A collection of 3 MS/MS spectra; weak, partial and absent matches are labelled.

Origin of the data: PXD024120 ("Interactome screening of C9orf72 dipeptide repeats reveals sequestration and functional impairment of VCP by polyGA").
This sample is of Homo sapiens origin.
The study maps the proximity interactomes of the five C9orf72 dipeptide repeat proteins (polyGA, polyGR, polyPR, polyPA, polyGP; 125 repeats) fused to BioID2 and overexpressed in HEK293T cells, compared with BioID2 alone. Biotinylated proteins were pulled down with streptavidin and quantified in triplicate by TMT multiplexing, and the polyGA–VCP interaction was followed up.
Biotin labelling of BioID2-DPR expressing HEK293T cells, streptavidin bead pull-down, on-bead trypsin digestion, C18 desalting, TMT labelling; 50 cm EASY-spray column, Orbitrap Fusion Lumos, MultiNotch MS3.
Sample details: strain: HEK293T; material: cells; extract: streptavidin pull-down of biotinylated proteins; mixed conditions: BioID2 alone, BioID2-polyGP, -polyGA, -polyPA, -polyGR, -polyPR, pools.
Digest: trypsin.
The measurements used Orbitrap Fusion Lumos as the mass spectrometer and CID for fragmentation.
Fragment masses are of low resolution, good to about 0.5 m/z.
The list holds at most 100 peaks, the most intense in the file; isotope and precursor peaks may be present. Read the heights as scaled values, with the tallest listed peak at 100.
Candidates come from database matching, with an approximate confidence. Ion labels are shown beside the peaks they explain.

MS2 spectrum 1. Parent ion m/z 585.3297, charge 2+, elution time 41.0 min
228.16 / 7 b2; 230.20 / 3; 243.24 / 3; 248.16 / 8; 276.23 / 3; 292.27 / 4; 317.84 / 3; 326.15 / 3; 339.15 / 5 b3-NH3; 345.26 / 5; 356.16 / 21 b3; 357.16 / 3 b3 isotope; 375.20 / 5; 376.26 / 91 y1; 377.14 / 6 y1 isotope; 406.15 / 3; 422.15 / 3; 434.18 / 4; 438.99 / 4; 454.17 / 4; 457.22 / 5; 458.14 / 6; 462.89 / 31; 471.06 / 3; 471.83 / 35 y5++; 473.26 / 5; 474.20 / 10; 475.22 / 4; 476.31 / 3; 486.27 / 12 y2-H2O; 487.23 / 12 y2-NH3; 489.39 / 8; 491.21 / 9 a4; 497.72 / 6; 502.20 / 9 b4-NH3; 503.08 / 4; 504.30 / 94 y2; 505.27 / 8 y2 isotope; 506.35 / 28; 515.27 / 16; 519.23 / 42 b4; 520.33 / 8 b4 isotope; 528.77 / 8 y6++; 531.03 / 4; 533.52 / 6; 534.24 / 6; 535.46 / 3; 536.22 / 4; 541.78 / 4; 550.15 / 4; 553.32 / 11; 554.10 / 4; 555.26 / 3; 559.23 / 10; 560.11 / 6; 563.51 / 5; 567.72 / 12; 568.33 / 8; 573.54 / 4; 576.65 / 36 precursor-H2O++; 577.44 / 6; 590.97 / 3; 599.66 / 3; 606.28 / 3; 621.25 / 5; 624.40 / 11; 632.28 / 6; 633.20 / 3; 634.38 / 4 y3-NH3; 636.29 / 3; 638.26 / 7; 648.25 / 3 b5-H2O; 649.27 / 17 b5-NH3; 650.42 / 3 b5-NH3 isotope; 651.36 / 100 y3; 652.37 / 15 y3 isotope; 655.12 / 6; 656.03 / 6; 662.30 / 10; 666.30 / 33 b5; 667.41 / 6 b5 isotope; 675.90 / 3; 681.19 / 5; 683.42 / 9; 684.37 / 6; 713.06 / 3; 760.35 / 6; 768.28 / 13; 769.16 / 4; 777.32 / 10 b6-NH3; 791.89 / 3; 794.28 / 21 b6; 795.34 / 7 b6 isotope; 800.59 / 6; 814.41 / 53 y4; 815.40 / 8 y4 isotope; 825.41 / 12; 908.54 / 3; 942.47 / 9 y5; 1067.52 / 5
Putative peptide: LNQYFQK[TMT6plex]
Confidence in the match: 0.99
Modifications: a TMT 6/10/11-plex tag on K7
Calculated mass: 1168.6443 Da
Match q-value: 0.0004

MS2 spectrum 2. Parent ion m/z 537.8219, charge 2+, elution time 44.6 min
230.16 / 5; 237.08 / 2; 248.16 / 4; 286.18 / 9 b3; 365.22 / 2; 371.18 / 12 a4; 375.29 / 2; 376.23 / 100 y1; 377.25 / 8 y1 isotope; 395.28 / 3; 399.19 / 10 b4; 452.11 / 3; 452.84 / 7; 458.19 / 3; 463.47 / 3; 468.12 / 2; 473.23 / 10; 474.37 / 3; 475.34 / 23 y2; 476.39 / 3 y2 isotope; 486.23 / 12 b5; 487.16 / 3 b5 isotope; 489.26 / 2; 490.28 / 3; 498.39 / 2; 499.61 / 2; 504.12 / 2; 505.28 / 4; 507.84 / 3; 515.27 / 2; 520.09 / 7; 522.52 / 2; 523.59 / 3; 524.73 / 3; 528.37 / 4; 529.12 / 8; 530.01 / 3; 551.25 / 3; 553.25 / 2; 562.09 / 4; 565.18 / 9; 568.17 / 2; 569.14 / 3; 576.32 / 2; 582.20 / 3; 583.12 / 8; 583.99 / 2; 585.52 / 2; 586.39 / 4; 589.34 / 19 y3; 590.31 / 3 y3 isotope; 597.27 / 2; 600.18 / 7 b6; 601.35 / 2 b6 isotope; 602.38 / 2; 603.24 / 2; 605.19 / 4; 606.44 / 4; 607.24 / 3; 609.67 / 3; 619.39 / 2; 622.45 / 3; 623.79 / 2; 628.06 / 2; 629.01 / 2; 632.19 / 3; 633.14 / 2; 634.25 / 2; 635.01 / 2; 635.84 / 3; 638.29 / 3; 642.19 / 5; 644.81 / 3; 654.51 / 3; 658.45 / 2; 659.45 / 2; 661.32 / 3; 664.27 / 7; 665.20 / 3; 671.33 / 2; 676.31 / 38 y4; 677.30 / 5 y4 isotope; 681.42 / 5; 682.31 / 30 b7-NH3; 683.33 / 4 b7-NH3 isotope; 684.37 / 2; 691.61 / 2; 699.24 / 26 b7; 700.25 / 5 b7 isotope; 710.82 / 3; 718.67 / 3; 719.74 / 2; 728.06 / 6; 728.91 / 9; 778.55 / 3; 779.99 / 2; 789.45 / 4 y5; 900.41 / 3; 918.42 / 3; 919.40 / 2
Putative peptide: GLDISNVK[TMT6plex]
Confidence in the match: 0.99
Modifications: a TMT 6/10/11-plex tag on K8
Calculated mass: 1073.6284 Da
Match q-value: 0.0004

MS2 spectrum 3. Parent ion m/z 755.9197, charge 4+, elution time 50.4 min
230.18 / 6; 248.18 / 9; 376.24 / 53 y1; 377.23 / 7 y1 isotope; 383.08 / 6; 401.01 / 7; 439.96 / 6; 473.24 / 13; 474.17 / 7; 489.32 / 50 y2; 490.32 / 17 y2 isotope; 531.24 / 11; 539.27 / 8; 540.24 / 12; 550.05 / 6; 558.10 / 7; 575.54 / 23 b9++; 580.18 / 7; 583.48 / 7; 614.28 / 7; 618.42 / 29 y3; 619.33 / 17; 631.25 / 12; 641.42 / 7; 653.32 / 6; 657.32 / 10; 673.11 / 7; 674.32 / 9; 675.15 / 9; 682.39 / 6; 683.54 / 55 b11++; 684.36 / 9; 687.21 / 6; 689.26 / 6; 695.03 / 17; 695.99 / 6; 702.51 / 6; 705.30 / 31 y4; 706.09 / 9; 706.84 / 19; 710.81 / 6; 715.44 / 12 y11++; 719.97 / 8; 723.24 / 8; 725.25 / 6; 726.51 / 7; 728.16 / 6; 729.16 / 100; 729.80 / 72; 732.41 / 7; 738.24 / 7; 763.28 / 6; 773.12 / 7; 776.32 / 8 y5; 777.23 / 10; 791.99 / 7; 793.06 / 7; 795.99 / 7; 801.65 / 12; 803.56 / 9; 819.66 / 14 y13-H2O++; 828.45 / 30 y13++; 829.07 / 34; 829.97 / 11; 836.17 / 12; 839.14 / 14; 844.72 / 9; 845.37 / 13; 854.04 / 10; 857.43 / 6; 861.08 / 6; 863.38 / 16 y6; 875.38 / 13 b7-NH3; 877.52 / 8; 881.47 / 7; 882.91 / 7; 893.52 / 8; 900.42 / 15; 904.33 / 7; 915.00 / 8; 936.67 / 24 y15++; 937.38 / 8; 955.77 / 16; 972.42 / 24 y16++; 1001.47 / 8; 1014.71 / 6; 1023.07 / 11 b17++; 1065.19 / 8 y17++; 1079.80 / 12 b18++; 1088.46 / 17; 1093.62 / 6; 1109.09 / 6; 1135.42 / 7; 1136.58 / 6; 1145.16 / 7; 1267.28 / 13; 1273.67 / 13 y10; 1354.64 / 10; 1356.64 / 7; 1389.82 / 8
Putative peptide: [TMT6plex]-GR[Methyl]GPPPSWASEPERPSILSASELK[TMT6plex]
Confidence in the match: 0.75